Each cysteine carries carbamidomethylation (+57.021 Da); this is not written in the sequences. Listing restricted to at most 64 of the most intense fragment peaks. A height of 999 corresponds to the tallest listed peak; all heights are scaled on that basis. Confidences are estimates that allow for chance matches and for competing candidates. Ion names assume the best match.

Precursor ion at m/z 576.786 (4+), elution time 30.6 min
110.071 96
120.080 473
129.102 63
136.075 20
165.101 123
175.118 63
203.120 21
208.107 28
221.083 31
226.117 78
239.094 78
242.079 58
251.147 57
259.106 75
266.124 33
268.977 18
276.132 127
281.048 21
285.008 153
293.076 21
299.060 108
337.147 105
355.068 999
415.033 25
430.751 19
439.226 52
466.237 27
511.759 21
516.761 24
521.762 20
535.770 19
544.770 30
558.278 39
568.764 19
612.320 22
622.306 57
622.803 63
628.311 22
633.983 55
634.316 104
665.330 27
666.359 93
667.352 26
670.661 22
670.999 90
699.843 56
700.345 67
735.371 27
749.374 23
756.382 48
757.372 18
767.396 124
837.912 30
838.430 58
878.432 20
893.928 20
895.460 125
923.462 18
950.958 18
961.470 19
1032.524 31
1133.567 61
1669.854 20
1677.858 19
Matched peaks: y1 = 175.12 | y3 = 466.24 | y5 = 666.36 | y6 = 767.40 | y7 = 895.46 | y8 = 1032.52 | y8^2+ = 516.76 | y9 = 1133.57 | y11^2+ = 699.84 | y12^2+ = 756.38 | y13^2+ = 837.91 | y15^3+ = 633.98 | b2 = 276.13 | b8^2+ = 521.76 | y7-17 = 878.43 | y7-18^2+ = 439.23 | y9-18^2+ = 558.28 | y10-18^2+ = 622.31 | y10-17^2+ = 622.80 | b2-17 = 259.11 | imm(H) = 110.07 | imm(F) = 120.08 | imm(Y) = 136.08 | y15^3+ M+1 = 634.32 | y11^2+ M+1 = 700.35
Rank 1: FQQPQYLHQTHQTSLQYR picked at isotope +1
Chance of being right: 0.85
Competing matches: none
Formula: C103H151N31O30
Bond coverage: 13 of 17
Species: Homo sapiens
Neutral mass: 2303.115 Da (M+1 peak)
Order taken from the database: F1-Q2, P4-Q5, S14-L15, Q16-Y17

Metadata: The specimen is from Homo sapiens. Frag. method: HCD.